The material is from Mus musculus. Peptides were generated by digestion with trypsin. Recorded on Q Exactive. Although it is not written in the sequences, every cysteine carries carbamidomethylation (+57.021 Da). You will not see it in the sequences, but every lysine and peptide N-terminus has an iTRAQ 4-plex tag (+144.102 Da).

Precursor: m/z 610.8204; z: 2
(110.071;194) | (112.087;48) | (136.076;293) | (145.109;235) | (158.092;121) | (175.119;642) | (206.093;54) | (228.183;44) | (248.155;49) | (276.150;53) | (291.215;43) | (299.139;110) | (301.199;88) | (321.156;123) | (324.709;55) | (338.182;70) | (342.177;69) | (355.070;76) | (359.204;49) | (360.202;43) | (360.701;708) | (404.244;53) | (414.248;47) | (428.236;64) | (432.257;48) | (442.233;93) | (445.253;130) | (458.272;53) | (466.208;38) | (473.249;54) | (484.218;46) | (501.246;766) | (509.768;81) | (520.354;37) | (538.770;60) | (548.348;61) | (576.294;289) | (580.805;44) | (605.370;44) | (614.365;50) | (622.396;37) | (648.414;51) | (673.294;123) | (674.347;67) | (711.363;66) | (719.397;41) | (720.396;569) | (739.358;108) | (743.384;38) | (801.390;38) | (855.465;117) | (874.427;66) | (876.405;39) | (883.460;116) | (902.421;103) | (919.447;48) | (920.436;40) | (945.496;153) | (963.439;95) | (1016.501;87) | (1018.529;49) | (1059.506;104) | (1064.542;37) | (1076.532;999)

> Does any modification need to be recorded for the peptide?
Nope.

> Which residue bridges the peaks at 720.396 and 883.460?
The gap comes to 163.064. The residue that fits is tyrosine (Y), residue mass 163.063.

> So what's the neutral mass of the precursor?
The value is 1219.626 Da, the product of (m/z − 1.00728) and 2.

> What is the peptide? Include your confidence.
MKGDYYR, probability 99%

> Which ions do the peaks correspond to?
y3 at 501.25 | b4(2+) at 360.70 | y1 at 175.12 | b4 at 720.40 | imm. Y at 136.08 | intact tag at 145.11 | y6 at 945.50 | internal KGD at 445.25 | y2-NH3 at 321.16 | y5 at 673.29 | y1-NH3 at 158.09 | a5 at 855.47 | b5 at 883.46 | b5(2+) at 442.23 | y2 at 338.18 | b2 at 548.35 | y6(2+) at 473.25 | b1 at 276.15 | a1 at 248.16 | imm. R-NH3 at 112.09 | y3-NH3 at 484.22 | b3 at 605.37 | a2 at 520.35

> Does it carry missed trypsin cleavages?
The peptide has 1, after K2.

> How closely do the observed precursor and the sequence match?
Against the calculated m/z of 610.8204, the error is -0.1 ppm.

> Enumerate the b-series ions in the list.
b1, b2, b3, b4 and b5.